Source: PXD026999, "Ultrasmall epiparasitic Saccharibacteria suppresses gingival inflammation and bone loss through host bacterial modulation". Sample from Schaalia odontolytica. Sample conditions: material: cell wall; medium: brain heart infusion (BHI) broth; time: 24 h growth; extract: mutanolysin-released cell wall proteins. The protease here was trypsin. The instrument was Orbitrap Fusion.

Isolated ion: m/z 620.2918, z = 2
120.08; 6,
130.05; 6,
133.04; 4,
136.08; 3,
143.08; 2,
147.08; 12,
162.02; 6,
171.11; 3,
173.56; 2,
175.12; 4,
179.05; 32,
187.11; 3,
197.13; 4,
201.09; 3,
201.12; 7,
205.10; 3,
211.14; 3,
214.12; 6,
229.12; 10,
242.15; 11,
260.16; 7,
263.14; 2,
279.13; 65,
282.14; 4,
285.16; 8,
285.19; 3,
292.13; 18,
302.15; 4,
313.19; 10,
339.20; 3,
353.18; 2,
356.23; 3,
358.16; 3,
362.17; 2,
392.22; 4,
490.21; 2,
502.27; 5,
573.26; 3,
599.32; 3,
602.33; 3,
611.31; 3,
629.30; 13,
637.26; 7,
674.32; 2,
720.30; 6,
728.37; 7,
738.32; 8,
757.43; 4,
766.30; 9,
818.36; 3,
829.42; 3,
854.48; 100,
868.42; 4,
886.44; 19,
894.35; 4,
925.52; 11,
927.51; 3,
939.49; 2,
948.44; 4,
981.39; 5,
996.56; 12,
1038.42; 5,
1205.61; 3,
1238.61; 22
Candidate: VFDAGM(+15.99)TPILC(+57.02)
Chance of being right: 99%
Close rivals: none close
Modifications: oxidation on M6 and carbamidomethylation on C11
Molecular formula: C54H86N12O17S2
Monoisotopic mass: 1238.5675 Da
Precursor mass error: +1.2 ppm
Protein: Triosephosphate isomerase (tpiA, A0A2I1I2R8)
Measured neutral mass: 1238.569 Da
Annotated peaks: y1 (179.05) | y2 (292.13) | b7 (738.32) | b6 (637.26) | immonium F (120.08) | b7-H2O (720.30) | y4 (502.27) | immonium C(cam) (133.04) | b9 (948.44) | b3 (362.17)